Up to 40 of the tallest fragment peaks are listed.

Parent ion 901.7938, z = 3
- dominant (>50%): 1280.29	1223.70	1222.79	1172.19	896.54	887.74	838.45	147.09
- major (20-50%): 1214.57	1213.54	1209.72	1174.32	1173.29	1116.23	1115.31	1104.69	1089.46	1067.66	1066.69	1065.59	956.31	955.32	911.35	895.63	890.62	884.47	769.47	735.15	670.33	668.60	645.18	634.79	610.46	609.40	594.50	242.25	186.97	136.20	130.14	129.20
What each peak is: [(147.09, "y1"), (1104.69, "y9"), (609.40, "y10^2"), (1089.46, "y19^2"), (769.47, "b6"), (884.47, "b7"), (955.32, "b8"), (1065.59, "b18^2"), (1115.31, "b19^2"), (1172.19, "b20^2"), (1222.79, "b21^2"), (129.20, "y1-18"), (670.33, "b12-18^2"), (735.15, "b13-18^2"), (242.25, "b2 or y2-18")]
First choice: LQRELEDATETAEIMNREVNTLK
Estimated probability: 0.99
Modifications: none; Calculated mass: 2702.3545 Da; Explained intensity: 36%; Cleavages seen: 11 of 22; Observed mass: 2702.360 Da

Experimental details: Organism: Xenopus laevis. Recorded for this sample: material: egg extract; extract: biotinylated H3.3 N-terminal tail peptide pull-down, streptavidin beads. Proteins were cut into peptides with trypsin. Instrument: Orbitrap Fusion; fragmentation: HCD. Fragment m/z values are accurate only to about 0.5.